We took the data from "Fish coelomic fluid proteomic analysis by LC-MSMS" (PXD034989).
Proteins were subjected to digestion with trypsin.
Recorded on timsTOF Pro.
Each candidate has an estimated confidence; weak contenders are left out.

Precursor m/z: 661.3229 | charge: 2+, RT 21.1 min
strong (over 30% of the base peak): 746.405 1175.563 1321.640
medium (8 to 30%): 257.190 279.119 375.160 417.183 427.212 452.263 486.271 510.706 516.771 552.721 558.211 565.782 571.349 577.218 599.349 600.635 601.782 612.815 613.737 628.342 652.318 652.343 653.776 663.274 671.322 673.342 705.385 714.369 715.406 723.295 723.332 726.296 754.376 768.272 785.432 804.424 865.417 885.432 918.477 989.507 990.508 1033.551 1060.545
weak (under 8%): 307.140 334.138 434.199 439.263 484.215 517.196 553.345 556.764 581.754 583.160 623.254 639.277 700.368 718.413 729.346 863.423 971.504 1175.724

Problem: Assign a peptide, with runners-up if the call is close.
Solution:
#1 KKNDIFGDAADQ [0.99]

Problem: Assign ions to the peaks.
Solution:
ion	m/z
y7	723.295
b4	486.271
b5	599.349
b6	746.405
b8	918.477
b9	989.507
b10	1060.545
b11	1175.563
y6-H2O	558.211
b7-H2O	785.432
b9-H2O	971.504
precursor-H2O++	652.318
precursor	1321.640

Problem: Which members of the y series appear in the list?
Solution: y7.

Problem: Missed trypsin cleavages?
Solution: Yes, 2; the enzyme did not cut after K1 and K2.

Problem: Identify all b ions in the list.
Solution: b4, b5, b6, b8, b9, b10 and b11.